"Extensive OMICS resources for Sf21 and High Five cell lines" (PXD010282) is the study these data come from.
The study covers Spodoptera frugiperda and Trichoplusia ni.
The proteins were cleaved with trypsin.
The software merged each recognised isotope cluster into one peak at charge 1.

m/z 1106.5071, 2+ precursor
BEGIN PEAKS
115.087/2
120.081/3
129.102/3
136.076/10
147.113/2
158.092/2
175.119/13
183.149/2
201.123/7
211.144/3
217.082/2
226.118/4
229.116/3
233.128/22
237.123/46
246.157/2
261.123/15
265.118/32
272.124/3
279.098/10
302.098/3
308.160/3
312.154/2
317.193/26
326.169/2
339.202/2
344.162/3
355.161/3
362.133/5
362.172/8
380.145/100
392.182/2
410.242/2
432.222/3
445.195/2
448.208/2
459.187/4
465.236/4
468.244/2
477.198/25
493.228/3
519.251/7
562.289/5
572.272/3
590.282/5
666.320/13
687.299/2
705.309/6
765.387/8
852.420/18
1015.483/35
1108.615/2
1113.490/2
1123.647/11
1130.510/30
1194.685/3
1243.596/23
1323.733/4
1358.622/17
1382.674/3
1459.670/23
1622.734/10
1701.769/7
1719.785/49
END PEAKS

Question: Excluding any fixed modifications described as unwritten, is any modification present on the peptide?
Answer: No, none to report.

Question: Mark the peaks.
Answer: {"175.119": "y1 +R", "246.157": "y2 +A", "317.193": "y3 +A", "432.222": "y4 +D", "519.251": "y5 +S", "666.320": "y6 +F", "765.387": "y7 +V", "852.420": "y8 +S", "1015.483": "y9 +Y", "1130.510": "y10 +D", "1243.596": "y11 +I", "1358.622": "y12 +D", "1459.670": "y13 +T", "1622.734": "y14 +Y", "1719.785": "y15 +P", "265.118": "b2 +TY", "380.145": "b3 +D", "493.228": "b4 +L", "590.282": "b5 +P", "158.092": "y1-17", "1113.490": "y10-17", "1701.769": "y15-18", "362.133": "b3-18", "572.272": "b5-18", "237.123": "a2", "465.236": "a4", "562.289": "a5", "183.149": "internal LP-28", "201.123": "internal DL-28", "211.144": "internal LP", "217.082": "internal TD", "229.116": "internal DL", "233.128": "internal PY-28", "261.123": "internal PY", "279.098": "internal YD", "326.169": "internal DLP", "344.162": "internal PYT-18", "362.172": "internal PYT", "392.182": "internal YDL", "445.195": "internal TDID", "477.198": "internal PYTD", "705.309": "internal PYTDID", "120.081": "imm. F", "136.076": "imm. Y"}

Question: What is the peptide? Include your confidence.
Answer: TYDLPYTDIDYSVFSDAAR
Estimated confidence: 99%

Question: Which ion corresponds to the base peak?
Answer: The ion observed at m/z 380.145 is b3. It represents the first 3 residues (TYD), charge 1+.

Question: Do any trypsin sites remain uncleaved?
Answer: None.

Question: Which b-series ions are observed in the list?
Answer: b2, b3, b4 and b5.